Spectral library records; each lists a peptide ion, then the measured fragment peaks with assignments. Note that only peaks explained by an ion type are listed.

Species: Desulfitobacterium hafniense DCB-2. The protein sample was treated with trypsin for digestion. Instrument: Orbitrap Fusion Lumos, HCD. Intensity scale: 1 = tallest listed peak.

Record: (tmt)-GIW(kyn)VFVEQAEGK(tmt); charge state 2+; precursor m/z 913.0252
230.172(1.000) [cleaved tag]
590.354(0.921) [b3]
287.194(0.513) [b1]
433.300(0.497) [y2]
689.423(0.494) [b4]
836.492(0.438) [b5]
372.284(0.404) [a2]
400.279(0.306) [b2]
633.381(0.284) [y4]
661.428(0.254) [a4]
989.551(0.213) [y7]
890.483(0.207) [y6]
562.344(0.202) [y3]
1136.622(0.198) [y8]
376.279(0.188) [y1]
1064.604(0.167) [b7]
935.560(0.146) [b6]
761.441(0.140) [y5]
808.497(0.116) [a5]
259.199(0.111) [a1]
1236.697(0.084) [y9 13C]
1192.662(0.071) [b8]
1235.686(0.064) [y9]
247.146(0.058) [int VF]
907.564(0.055) [a6]
904.518(0.045) [prec-NH3^2]
304.167(0.044) [int IW(kyn)]
240.100(0.039) [int EQ-H2O]
219.151(0.037) [int VF-CO]
258.111(0.037) [int EQ]
744.421(0.036) [y5-NH3]
544.332(0.036) [y3-H2O]
1408.742(0.034) [y10-NH3]
290.152(0.033) [int W(kyn)V]
Confidence in the match: high

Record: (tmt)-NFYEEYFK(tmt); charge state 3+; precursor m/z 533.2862
136.077(1.000) [Y immonium]
523.349(0.713) [y2]
376.279(0.645) [y1]
491.286(0.580) [b2]
783.393(0.448) [b4]
654.350(0.322) [b3]
912.437(0.315) [b5]
344.216(0.308) [b1]
120.082(0.275) [F immonium]
230.172(0.224) [cleaved tag]
686.413(0.213) [y3]
463.290(0.203) [a2]
755.398(0.131) [a4]
884.442(0.130) [a5]
102.056(0.129) [E immonium]
626.355(0.117) [a3]
815.456(0.064) [y4]
241.084(0.048) [int EE-H2O]
265.120(0.041) [int YE-CO]
316.221(0.037) [a1]
259.094(0.031) [int EE]
262.178(0.030) [y2^2]
797.445(0.028) [y4-H2O]
1047.505(0.020) [a6]
1075.501(0.020) [b6]
293.115(0.018) [int YE]
944.499(0.017) [y5]
895.418(0.016) [b5-NH3]
231.099(0.015) [int EE-CO]
894.427(0.013) [b5-H2O]
Confidence in the match: very high

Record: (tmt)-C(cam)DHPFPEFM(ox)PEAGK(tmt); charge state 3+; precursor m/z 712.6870
230.172(1.000) [cleaved tag]
730.436(0.823) [y5]
642.291(0.769) [b3]
505.232(0.614) [b2]
504.338(0.362) [y3]
376.279(0.333) [y1]
858.419(0.233) [a5]
433.301(0.213) [y2]
614.296(0.198) [a3]
886.413(0.193) [b5]
110.072(0.160) [H immonium]
374.174(0.149) [int FPE]
443.711(0.148) [b5^2]
321.650(0.143) [b3^2]
633.381(0.141) [y4]
813.472(0.103) [y6-CH4SO]
556.759(0.103) [b7^2]
739.345(0.101) [b4]
Confidence in the match: very high

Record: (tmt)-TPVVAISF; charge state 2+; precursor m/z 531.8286
626.412(1.000) [b4]
697.450(0.898) [b5]
527.344(0.655) [b3]
331.221(0.448) [b1]
166.087(0.421) [y1]
253.120(0.307) [y2]
120.082(0.242) [F immonium]
598.417(0.170) [a4]
230.172(0.155) [cleaved tag]
499.348(0.131) [a3]
303.225(0.088) [a1]
272.163(0.067) [int AIS]
235.109(0.062) [y2-H2O]
201.125(0.061) [int IS]
669.455(0.054) [a5]
810.532(0.044) [b6]
173.130(0.043) [int IS-CO]
197.131(0.037) [int PV]
169.135(0.036) [int PV-CO]
Confidence in the match: very high